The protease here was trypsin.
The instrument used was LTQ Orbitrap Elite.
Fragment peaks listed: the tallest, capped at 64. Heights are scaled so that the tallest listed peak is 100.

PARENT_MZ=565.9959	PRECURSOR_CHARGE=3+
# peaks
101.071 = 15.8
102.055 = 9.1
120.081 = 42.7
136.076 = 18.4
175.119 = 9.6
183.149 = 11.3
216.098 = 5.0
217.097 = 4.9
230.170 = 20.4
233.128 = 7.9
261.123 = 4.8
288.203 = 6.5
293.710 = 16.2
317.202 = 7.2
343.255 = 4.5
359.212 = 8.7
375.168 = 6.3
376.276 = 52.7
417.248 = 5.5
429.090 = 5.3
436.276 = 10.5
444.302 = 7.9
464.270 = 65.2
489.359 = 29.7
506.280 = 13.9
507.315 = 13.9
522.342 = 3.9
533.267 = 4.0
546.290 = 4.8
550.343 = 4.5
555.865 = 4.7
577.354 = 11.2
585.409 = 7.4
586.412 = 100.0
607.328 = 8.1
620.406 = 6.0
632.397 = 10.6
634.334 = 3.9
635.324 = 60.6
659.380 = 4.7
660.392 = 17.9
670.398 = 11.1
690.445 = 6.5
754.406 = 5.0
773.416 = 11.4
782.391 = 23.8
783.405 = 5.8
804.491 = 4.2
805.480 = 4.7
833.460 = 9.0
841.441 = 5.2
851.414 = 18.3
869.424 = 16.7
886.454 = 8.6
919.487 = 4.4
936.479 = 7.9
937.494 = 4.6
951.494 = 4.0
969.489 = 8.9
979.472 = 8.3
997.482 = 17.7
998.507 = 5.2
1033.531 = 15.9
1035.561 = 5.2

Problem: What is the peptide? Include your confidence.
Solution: [+229.1629]-EFEFSQLPLK[+229.1629], 99%

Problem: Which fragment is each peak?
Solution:
101.071 Q immonium
102.055 E immonium
120.081 F immonium
216.098 internal SQ
230.170 cleaved tag
293.710 y3++
359.212 b1
376.276 y1
489.359 y2
506.280 b2
586.412 y3
607.328 a3
635.324 b3
782.391 b4
851.414 b5-H2O
869.424 b5
969.489 a6
979.472 b6-H2O
997.482 b6